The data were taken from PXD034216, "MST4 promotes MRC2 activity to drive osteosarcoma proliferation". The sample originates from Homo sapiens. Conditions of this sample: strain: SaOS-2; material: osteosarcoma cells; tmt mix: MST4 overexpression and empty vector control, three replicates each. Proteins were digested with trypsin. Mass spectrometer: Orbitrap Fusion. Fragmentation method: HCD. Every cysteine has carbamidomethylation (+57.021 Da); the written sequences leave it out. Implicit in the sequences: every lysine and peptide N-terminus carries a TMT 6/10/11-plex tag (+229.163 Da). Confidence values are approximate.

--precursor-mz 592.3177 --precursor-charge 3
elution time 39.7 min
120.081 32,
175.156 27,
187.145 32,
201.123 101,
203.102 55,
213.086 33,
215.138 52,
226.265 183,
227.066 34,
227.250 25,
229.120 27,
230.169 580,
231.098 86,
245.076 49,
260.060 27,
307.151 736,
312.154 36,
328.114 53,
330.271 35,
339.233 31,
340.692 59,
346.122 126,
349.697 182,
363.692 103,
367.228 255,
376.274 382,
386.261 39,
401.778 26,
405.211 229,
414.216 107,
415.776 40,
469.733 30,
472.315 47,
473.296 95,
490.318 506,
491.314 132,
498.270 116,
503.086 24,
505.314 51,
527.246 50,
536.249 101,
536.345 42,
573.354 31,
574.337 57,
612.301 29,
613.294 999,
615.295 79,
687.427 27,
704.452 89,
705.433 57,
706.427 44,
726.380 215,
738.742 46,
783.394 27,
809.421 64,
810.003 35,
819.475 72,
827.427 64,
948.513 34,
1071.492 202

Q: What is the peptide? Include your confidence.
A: HMDITEDLTNK
Confidence: 0.99

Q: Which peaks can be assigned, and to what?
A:
  187.145 int. IT-28
  201.123 int. DI-28
  203.102 int. TE-28
  213.086 int. TE-18
  215.138 int. IT
  227.066 int. ED-18
  229.120 int. DI
  230.169 cleaved tag
  231.098 int. TE
  245.076 int. ED
  307.151 b3(2+)
  328.114 int. TED-18
  339.233 a1
  346.122 int. TED
  363.692 b4(2+)
  367.228 b1
  376.274 y1
  405.211 b5-18(2+)
  414.216 b5(2+)
  469.733 b6-18(2+)
  473.296 y2-17
  490.318 y2
  498.270 b2
  527.246 b7-18(2+)
  536.249 b7(2+)
  573.354 y3-18
  574.337 y3-17
  613.294 b3
  687.427 y4-17
  704.452 y4
  726.380 b4
  809.421 b5-18
  819.475 y5
  827.427 b5
  948.513 y6
  1071.492 b7

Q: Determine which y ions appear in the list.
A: y1, y2, y4, y5 and y6.

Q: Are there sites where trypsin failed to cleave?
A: Count: 0.